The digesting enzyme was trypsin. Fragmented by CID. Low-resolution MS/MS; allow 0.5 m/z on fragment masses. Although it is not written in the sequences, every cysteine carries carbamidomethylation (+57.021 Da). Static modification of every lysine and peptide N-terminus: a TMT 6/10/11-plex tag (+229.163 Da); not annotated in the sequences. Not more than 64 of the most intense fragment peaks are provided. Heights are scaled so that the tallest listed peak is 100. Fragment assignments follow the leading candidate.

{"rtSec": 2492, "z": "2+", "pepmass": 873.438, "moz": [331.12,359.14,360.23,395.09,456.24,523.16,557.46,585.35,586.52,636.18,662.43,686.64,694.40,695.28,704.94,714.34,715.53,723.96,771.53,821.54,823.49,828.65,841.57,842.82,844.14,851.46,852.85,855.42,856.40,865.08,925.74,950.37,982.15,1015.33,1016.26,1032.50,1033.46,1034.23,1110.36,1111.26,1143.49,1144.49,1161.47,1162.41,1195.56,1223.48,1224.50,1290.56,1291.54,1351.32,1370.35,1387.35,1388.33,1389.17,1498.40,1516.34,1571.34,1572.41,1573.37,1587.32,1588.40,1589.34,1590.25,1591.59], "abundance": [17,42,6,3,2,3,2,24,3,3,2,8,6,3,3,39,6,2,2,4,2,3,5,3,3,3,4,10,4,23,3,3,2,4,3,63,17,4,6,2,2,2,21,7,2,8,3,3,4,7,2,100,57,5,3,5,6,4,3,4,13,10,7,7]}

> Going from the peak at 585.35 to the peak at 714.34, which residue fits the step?
The two peaks differ by 128.99; this matches glutamate (E), residue mass 129.04.

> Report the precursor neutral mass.
1744.861 Da, from (m/z − 1.00728) × 2.

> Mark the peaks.
331.12 a1
359.14 b1
360.23 b1+i
395.09 y3
456.24 b2
523.16 y4
585.35 b3
586.52 b3+i
636.18 y5
694.40 y12^2
714.34 b4
715.53 b4+i
1015.33 y9-NH3
1016.26 y9-NH3+i
1032.50 y9
1033.46 y9+i
1110.36 b8
1111.26 b8+i
1143.49 y10-H2O
1161.47 y10
1162.41 y10+i
1195.56 a9
1223.48 b9
1224.50 b9+i
1290.56 y11
1387.35 y12
1388.33 y12+i

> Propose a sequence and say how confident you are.
EPEEPNGQIQGYR, 99%

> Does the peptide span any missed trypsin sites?
None.